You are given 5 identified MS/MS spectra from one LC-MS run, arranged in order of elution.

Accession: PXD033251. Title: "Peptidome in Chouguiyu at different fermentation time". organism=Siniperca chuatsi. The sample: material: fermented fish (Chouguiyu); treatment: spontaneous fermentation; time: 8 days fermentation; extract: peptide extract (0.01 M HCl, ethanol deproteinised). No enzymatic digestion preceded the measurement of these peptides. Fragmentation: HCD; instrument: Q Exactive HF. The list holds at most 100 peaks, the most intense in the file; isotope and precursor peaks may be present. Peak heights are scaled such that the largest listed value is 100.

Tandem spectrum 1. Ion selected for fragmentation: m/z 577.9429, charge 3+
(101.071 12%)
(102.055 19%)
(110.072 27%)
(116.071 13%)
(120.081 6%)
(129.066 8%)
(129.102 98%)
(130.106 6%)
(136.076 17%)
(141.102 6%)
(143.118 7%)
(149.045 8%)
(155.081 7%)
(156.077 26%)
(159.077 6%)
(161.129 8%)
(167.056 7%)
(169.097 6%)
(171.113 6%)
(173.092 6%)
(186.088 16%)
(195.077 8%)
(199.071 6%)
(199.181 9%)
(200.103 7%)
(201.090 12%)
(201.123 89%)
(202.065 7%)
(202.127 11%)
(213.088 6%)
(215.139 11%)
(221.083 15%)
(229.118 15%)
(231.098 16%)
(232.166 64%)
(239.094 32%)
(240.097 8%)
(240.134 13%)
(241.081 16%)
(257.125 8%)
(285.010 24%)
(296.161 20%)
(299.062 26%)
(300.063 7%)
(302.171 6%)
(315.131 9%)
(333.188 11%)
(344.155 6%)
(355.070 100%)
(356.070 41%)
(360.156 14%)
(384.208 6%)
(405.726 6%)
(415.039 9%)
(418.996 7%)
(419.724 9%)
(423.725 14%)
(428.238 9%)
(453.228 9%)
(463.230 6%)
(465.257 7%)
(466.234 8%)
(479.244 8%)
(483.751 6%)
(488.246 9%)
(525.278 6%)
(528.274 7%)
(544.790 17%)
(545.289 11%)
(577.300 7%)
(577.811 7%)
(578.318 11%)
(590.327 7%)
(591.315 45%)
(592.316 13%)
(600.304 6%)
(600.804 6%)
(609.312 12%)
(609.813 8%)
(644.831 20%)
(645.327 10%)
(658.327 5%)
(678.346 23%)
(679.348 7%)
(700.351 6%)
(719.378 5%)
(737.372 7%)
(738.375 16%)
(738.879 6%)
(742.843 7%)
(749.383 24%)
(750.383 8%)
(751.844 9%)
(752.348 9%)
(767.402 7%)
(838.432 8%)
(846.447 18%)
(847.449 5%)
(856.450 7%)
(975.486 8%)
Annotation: 333.188 (y3), 590.327 (y5), 846.447 (y8), 423.725 (y8++), 975.486 (y9), 488.246 (y9++), 544.790 (y10++), 609.312 (y11++), 644.831 (y12++), 737.372 (y14++), 479.244 (y9-H2O++), 600.304 (y11-H2O++), 700.351 (y13-NH3++), 241.081 (b2-H2O), 102.055 (a1), 231.098 (a2), 101.071 (imm(Q)), 545.289 (y10++ iso1), 600.804 (y11-H2O++ iso1), 609.813 (y11++ iso1), 645.327 (y12++ iso1), 847.449 (y8 iso1)
Interpretation: EEGQAELEGAQKEARS, 0.99
Monoisotopic mass: 1730.8071 Da

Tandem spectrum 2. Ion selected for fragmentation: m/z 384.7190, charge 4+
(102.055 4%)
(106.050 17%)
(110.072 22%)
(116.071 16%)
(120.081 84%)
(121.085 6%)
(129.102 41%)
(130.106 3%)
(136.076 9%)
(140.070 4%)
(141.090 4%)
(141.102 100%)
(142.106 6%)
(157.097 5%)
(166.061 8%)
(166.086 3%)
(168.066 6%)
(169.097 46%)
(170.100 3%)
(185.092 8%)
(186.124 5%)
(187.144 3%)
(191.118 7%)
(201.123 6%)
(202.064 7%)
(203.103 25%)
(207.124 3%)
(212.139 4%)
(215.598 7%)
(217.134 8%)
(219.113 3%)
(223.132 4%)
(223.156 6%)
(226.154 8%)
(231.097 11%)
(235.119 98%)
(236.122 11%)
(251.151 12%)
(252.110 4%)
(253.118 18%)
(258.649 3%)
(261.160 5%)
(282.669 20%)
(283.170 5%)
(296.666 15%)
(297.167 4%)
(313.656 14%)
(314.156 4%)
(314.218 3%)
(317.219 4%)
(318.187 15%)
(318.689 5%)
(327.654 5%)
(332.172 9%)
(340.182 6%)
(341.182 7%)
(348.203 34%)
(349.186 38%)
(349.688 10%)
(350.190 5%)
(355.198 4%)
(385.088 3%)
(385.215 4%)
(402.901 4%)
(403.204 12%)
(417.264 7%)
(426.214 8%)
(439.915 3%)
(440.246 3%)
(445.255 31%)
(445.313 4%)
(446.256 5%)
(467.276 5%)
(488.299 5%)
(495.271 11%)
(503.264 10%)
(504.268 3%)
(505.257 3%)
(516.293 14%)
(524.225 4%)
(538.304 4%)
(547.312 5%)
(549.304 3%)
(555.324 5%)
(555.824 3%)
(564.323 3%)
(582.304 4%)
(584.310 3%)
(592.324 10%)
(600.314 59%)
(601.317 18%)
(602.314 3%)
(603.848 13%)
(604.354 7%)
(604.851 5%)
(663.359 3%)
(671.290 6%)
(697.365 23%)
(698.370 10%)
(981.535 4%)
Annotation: 317.219 (y3), 445.313 (y4), 223.156 (y4++), 981.535 (y8), 555.324 (y9++), 603.848 (y10++), 402.901 (y10+++), 201.123 (b2), 102.055 (imm(E)), 136.076 (imm(Y)), 555.824 (y9++ iso1), 604.354 (y10++ iso1), 604.851 (y10++ iso2)
Interpretation: VTEPKEMYLKGKL, 0.90
Monoisotopic mass: 1534.8429 Da

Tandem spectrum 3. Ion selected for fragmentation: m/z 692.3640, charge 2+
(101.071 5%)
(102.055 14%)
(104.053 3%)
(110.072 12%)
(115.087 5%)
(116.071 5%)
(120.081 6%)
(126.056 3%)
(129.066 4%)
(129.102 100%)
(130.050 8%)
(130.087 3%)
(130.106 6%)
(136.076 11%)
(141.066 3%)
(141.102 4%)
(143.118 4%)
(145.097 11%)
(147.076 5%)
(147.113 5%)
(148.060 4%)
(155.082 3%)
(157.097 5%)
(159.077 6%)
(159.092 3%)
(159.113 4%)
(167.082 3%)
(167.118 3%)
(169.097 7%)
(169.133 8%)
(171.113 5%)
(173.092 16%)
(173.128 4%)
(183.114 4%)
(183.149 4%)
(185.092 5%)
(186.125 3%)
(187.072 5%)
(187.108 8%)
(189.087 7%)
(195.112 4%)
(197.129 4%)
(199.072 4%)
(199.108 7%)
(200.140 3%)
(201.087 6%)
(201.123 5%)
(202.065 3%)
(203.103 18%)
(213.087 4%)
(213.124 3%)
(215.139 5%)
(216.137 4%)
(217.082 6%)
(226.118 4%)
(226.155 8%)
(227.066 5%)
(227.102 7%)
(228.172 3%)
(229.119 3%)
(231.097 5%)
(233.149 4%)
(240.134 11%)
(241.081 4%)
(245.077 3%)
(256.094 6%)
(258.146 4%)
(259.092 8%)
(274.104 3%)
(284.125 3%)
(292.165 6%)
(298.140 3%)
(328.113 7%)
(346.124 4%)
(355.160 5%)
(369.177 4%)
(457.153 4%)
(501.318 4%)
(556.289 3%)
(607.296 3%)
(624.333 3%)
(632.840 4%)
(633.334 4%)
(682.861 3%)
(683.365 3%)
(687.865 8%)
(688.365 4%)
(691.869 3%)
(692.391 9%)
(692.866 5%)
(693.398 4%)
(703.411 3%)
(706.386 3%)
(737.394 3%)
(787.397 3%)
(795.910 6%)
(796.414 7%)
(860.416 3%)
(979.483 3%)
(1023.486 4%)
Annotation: 233.149 (y2), 173.092 (b2), 860.416 (b8), 1023.486 (b9), 632.840 (b11++), 102.055 (y1-H2O), 215.139 (y2-H2O), 633.334 (y11-NH3++), 155.082 (b2-H2O), 284.125 (b3-H2O), 624.333 (b11-NH3++), 145.097 (a2), 683.365 (p-H2O++), 104.053 (imm(M)), 136.076 (imm(Y))
Interpretation: TAEEKMGIYKLT, 0.90
Monoisotopic mass: 1382.7116 Da

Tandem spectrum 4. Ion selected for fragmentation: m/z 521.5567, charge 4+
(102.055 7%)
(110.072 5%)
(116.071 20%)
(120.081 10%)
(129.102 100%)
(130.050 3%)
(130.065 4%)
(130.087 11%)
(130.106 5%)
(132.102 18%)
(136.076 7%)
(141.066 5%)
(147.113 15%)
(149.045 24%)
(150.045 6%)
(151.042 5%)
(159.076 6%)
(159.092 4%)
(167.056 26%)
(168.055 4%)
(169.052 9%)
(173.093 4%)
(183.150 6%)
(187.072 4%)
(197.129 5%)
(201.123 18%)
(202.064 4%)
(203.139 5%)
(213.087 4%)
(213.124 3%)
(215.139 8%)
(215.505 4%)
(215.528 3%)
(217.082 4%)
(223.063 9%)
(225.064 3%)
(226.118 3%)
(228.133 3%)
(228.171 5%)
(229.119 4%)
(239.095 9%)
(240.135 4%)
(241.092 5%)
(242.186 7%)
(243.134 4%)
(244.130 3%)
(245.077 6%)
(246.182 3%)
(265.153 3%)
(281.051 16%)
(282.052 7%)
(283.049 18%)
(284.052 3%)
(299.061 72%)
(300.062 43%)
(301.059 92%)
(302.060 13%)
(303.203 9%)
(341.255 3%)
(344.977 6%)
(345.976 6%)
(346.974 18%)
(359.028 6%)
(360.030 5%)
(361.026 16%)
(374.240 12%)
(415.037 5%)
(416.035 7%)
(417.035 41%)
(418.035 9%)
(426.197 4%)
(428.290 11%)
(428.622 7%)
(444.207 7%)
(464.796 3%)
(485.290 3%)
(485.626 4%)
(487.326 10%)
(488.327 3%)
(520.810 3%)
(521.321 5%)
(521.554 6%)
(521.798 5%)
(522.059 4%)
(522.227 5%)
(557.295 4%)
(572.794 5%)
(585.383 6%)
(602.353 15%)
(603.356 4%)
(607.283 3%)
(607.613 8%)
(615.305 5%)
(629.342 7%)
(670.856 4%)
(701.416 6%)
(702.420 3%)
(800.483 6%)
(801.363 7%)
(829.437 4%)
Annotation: 147.113 (y1), 246.182 (y2), 303.203 (y3), 374.240 (y4), 487.326 (y5), 602.353 (y6), 701.416 (y7), 800.483 (y8), 464.796 (y9++), 585.383 (y11++), 428.290 (y12+++), 187.072 (b2), 444.207 (b4), 557.295 (b5), 801.363 (b7), 129.102 (y1-H2O), 130.087 (y1-NH3), 228.171 (y2-H2O), 426.197 (b4-H2O), 159.076 (a2), 521.554 (p++++), 102.055 (imm(E)), 428.622 (y12+++ iso1), 488.327 (y5 iso1), 603.356 (y6 iso1), 702.420 (y7 iso1)
Interpretation: ADKEIEDLKIKVVDLAGVK, 0.99
Monoisotopic mass: 2082.1936 Da

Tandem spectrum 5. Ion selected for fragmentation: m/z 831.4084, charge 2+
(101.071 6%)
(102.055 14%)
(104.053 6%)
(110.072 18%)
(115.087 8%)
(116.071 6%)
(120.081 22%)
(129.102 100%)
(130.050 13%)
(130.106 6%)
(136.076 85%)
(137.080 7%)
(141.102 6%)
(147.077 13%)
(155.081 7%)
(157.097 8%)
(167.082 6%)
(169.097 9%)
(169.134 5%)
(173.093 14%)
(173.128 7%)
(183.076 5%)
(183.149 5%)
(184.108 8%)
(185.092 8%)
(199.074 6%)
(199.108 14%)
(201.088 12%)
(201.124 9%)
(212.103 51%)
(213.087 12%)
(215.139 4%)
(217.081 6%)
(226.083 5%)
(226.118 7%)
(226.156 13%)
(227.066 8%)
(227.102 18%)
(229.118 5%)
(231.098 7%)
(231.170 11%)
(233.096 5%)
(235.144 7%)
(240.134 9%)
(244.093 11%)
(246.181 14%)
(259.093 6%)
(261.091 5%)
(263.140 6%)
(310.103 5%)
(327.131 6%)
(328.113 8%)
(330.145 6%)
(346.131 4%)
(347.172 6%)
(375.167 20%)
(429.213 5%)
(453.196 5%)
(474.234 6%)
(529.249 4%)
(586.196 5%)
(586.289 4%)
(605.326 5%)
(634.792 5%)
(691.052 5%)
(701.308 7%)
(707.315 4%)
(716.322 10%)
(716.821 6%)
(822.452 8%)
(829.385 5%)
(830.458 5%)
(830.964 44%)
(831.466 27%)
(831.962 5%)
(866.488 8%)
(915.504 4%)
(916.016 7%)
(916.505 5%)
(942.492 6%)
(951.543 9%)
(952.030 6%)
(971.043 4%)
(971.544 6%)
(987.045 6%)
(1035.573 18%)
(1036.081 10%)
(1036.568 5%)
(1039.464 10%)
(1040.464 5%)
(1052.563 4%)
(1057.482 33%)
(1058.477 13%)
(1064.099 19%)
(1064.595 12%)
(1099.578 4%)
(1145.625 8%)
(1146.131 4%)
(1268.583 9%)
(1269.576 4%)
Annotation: 231.170 (y2), 605.326 (y5), 244.093 (b2), 829.385 (b8), 1057.482 (b10), 529.249 (b10++), 1268.583 (b12), 634.792 (b12++), 716.322 (b13++), 226.083 (b2-H2O), 227.066 (b2-NH3), 1039.464 (b10-H2O), 707.315 (b13-H2O++), 102.055 (a1), 327.131 (internal-DPN), 375.167 (internal-PNY), 474.234 (internal-PNYV), 136.076 (imm(Y)), 137.080 (imm(Y) iso1), 716.821 (b13++ iso1), 1040.464 (b10-H2O iso1), 1058.477 (b10 iso1), 1269.576 (b12 iso1)
Interpretation: ENLKGGDDLDPNYVL, 0.90
Monoisotopic mass: 1660.7944 Da